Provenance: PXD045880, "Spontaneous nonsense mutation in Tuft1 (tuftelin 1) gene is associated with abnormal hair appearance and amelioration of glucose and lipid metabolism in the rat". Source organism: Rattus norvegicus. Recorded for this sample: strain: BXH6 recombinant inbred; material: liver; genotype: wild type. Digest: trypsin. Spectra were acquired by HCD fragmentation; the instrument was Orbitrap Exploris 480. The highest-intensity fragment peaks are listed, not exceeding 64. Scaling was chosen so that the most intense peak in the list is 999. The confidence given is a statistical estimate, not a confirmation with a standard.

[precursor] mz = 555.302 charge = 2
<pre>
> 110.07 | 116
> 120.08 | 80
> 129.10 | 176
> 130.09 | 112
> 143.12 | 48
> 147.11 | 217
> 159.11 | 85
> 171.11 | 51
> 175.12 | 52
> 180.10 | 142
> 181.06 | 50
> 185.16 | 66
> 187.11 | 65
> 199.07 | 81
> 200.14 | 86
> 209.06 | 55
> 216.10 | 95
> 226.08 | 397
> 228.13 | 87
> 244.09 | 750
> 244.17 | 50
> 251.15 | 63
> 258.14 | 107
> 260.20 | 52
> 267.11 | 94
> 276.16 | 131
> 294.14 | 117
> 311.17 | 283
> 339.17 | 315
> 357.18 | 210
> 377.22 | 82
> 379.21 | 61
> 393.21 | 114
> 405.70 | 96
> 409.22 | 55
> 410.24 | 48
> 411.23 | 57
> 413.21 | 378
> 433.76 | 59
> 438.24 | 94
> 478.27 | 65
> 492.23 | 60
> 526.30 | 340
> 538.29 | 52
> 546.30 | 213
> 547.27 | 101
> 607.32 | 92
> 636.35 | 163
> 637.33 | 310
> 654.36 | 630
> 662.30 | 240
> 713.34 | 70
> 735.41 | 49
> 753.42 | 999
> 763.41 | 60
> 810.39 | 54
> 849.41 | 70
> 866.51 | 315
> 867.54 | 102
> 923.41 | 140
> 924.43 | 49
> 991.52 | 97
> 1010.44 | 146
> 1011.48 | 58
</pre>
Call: ENIVQLHEK (confidence 99%)
Modifications: none; Elemental formula: C48H80N14O16; Calculated mass: 1108.5877 Da; Explained intensity: 69%; Cleavages seen: 7 of 8; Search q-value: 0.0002; Protein's organism: Rattus norvegicus; Order not shown by the fragments: E1-N2
Ions assigned:
147.11: y1
276.16: y2
413.21: y3
526.30: y4
654.36: y5
753.42: y6
377.22: y6^2
866.51: y7
433.76: y7^2
244.09: b2
357.18: b3
129.10: y1-H2O
130.09: y1-NH3
258.14: y2-H2O
636.35: y5-H2O
637.33: y5-NH3
735.41: y6-H2O
226.08: b2-H2O
339.17: b3-H2O
438.24: b4-H2O
216.10: a2
546.30: precursor-H2O^2
200.14: int NI-CO
228.13: int NI
251.15: int LH
267.11: int HE
379.21: int QLH
478.27: int VQLH
110.07: H immonium